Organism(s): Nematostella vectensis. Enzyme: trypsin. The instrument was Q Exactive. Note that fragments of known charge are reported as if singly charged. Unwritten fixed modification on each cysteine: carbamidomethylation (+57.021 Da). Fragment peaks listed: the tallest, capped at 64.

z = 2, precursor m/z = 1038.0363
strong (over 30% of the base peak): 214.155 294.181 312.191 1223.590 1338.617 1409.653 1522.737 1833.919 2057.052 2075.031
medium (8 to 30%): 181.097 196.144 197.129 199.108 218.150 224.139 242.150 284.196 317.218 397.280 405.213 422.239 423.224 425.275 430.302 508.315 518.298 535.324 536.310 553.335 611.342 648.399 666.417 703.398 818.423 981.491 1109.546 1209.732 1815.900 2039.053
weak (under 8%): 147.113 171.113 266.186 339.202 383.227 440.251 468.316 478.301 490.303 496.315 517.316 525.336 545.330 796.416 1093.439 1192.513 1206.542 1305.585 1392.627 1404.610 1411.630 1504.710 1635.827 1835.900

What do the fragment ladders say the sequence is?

Charge 2+ and m/z 1038.0363 put the neutral mass of the precursor at 2074.058 Da.

y series (read from the C-terminus; start 19.018, water plus a proton):
y1 147.113: +128.095 = K
y2 218.150: +71.037 = A
y3 317.218: +99.068 = V
y4 430.302: +113.084 = L/I
y5 545.330: +115.028 = D
y7 703.398: +158.068 = maybe A + S, or G + T; order not shown
y8 818.423: +115.025 = D
y9 981.491: +163.068 = Y
y 1109.546: +128.055 = maybe Q, or A + G; order not shown
y 1223.590: +114.044 = N
y 1338.617: +115.027 = D
y 1409.653: +71.036 = A
y 1522.737: +113.084 = L/I
y 1635.827: +113.090 = L/I
y 1833.919: +198.092 = maybe P + T; order not shown
End of the y ladder to MH+: 241.15 = maybe L/I + Q; order not shown

Stepping through the b ions from the N-terminus, beginning from a proton (1.007):
b2 242.150: +241.143 = maybe L/I + Q; order not shown
b3 339.202: +97.052 = P
b4 440.251: +101.049 = T
b5 553.335: +113.084 = L/I
b6 666.417: +113.082 = L/I

That gives <241.143>PTLLADN<128.055>YD<158.068>DLVAK; these steps do not settle the rest. Leu and Ile weigh the same, so both are written L.

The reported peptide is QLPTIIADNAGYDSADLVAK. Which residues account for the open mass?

QL accounts for the 241.143 gap (calc. 241.143).
AG accounts for the 128.055 gap (calc. 128.059).
SA accounts for the 158.068 gap (calc. 158.069).
The whole peptide comes to 2074.058 Da, against 2074.058 measured.

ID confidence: almost certain
Fragment annotation: y14 = 1409.653 | y18 = 1833.919 | y15 = 1522.737 | y13 = 1338.617 | int LPT = 312.191 | a2 = 214.155 | y12 = 1223.590 | int LPT-H2O = 294.181 | y11 = 1109.546 | y7 = 703.398 | int LPTI = 425.275 | int PT-H2O = 181.097 | y2 = 218.150 | int PT = 199.108 | b5-NH3 = 536.310 | y8 = 818.423 | b2 = 242.150 | y4 = 430.302 | b5-H2O = 535.324 | b4-NH3 = 423.224 | b5 = 553.335 | b2-H2O = 224.139 | int PTIIAD = 611.342 | y3 = 317.218 | int LVA = 284.196 | y18-H2O = 1815.900 | y9 = 981.491 | b6 = 666.417 | b4-H2O = 422.239 | int VA = 171.113 | y5 = 545.330 | y16 = 1635.827 | y1 = 147.113 | int PTIIA = 496.315 | b4 = 440.251 | b3 = 339.202 | a5 = 525.336 | y14-NH3 = 1392.627